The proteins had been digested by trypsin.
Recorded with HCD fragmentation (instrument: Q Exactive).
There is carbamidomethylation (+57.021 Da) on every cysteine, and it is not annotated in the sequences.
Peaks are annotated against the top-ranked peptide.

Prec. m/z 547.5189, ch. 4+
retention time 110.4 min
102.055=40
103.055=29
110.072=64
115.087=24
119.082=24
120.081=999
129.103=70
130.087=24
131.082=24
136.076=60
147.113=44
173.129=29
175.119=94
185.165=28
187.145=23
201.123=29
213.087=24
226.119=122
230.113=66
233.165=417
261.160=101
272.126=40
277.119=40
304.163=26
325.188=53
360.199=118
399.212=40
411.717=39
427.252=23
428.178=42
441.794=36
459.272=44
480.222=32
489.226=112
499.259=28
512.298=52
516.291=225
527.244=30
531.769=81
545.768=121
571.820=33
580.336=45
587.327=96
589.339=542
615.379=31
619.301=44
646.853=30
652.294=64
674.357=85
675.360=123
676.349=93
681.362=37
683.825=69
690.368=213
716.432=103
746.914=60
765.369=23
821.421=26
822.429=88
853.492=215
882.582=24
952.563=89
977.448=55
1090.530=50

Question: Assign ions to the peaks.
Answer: 102.06 [imm(E)], 110.07 [imm(H)], 120.08 [imm(F)], 175.12 [y1], 187.15 [a2], 360.20 [y3], 459.27 [y4], 480.22 [b9-H2O++], 489.23 [b9++], 499.26 [y5-NH3], 516.29 [y5], 545.77 [b10++], 587.33 [y6], 619.30 [b11++], 674.36 [y7], 683.83 [b12++], 821.42 [y8], 977.45 [b9], 1090.53 [b10]

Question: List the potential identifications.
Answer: {"LTGHHETSNIFEFSAGVANR": "confident, 99%"}
Likely interfering peptide: FLSDPQVHTVLVER, charge 3, m/z 547.30; its peaks: 261.16 [b2], 304.16 [y2], 615.38 [y5], 716.43 [y6], 853.49 [y7], 952.56 [y8]